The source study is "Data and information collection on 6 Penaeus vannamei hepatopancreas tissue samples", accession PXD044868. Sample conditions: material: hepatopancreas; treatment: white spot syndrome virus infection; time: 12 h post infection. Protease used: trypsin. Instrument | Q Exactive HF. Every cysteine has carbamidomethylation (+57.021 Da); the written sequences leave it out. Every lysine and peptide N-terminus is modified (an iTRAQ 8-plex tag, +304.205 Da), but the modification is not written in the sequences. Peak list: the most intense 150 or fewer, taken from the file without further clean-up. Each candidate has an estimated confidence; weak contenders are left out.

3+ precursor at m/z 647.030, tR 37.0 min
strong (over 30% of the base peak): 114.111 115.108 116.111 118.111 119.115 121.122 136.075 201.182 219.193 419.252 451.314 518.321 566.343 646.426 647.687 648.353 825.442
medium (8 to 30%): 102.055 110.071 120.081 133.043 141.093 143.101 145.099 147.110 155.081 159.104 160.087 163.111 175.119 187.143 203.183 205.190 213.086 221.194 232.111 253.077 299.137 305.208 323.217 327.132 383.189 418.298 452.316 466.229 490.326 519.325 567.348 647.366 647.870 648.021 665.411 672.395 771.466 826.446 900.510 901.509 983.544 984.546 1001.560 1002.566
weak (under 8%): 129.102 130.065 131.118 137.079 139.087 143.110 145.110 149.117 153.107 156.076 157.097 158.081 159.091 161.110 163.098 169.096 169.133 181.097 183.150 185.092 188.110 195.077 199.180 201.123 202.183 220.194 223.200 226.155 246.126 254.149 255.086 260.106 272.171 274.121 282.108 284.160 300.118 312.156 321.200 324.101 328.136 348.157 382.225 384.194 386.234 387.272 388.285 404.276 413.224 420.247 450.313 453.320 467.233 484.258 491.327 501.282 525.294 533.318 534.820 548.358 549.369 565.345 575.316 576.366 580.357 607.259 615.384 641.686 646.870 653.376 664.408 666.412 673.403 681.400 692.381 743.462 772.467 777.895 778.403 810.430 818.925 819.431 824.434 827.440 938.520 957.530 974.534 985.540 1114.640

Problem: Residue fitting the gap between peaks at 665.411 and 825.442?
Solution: Observed difference: 160.031. Matching residue: cysteine (C) with carbamidomethylation. Residue mass: 160.031.

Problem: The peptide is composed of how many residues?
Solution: 12 amino acid residues.

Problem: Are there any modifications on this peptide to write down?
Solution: Negative.

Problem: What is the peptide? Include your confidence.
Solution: NVPGVETICVDK
ID confidence: confident

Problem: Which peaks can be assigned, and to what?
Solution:
imm E: 102.055
reporter: 114.111
reporter: 115.108
reporter: 116.111
reporter: 118.111
reporter: 119.115
reporter: 121.122
imm C(cam): 133.043
internal-VPG: 254.149
internal-PGVE: 383.189
internal-PGVE+i: 384.194
y4(2+): 413.224
b1: 419.252
y1: 451.314
y1+i: 452.316
y1+2i: 453.320
a2: 490.326
a2+i: 491.327
b2: 518.321
b2+i: 519.325
y2: 566.343
y2+i: 567.348
b3: 615.384
y3: 665.411
y3+i: 666.412
b4: 672.395
b4+i: 673.403
b5: 771.466
b5+i: 772.467
y4: 825.442
y4+i: 826.446
b6: 900.510
b6+i: 901.509
y5: 938.520
b7-H2O: 983.544
b7-H2O+i: 984.546
b7: 1001.560
b7+i: 1002.566
b8: 1114.640

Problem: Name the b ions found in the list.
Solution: b1, b2, b3, b4, b5, b6, b7 and b8.

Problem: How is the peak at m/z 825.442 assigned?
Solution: m/z 825.442, ion y4, the last 4 residues (CVDK), charge 1+.

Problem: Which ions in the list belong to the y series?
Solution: y1, y2, y3, y4 and y5.